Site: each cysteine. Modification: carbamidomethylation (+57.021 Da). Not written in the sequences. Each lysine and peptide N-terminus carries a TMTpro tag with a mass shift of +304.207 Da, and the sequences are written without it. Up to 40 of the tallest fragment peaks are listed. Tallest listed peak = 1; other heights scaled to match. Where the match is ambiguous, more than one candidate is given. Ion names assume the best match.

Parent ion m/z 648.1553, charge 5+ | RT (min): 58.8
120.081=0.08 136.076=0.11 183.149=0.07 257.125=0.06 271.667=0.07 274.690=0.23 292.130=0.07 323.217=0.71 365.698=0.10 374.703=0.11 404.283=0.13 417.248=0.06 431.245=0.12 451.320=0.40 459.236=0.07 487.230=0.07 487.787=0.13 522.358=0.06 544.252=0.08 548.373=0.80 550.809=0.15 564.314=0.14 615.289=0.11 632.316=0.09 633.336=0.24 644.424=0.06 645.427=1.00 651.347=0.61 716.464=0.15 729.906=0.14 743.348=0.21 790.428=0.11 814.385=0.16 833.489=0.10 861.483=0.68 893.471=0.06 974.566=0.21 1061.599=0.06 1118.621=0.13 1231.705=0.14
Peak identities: {"451.320": "y1 +K", "548.373": "y2 +P", "274.690": "y2(2+)", "645.427": "y3 +P", "323.217": "y3(2+)", "716.464": "y4 +A", "729.906": "y13(2+)", "404.283": "b1 +V", "564.314": "b2 +C", "651.347": "b3 +S", "861.483": "b5 +PI", "974.566": "b6 +I", "1061.599": "b7 +S", "1118.621": "b8 +G", "1231.705": "b9 +L", "633.336": "b3-18", "833.489": "a5", "257.125": "internal QGA", "292.130": "internal YQ", "487.230": "internal PGAGGF", "120.081": "immonium F", "136.076": "immonium Y"}
Candidates, best first:
* VCSPIISGLYQGAGAPGAGGFGAQAPPK (0.90)
Molecular formula: C133[13C]14H232N34[15N]4O41S
Precursor error: +2.8 ppm
Bond coverage: 13 of 27
Order taken from the database: P4-I5, Y10-A15, P16-Q24

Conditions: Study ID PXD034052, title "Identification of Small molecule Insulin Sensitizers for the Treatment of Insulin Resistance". Origin (species): Mus musculus. Sample conditions: multiplex: pooled TMTpro-16plex channels of mixed experimental conditions. Digestion was done with trypsin. The fragmentation method was HCD, and the measurements were made on Orbitrap Eclipse.